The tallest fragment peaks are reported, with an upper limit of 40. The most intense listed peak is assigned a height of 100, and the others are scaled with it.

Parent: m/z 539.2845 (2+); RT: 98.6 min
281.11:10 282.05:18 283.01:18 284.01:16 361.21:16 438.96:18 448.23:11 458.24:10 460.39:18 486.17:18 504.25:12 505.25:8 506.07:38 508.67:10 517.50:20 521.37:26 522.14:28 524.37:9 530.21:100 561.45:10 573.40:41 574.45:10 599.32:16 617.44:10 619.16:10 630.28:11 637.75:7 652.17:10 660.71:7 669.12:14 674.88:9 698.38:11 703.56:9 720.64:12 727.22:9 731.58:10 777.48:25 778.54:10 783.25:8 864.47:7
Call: (carb)-DTSGLLMVAK
Confidence: medium
Other contenders: none close
Observed mass: 1076.554 Da
Marked peaks:
mz,ion
448.23,y4
460.39,y9^2+
530.21,prec-H2O^2+
561.45,y5
630.28,b6
731.58,y7

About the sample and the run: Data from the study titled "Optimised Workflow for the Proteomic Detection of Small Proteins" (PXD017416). Sample source (organism): Bacillus subtilis subsp. subtilis str. 168. The digesting enzyme was trypsin. Acquired with CID fragmentation. Expect fragment mass errors of up to 0.5 m/z.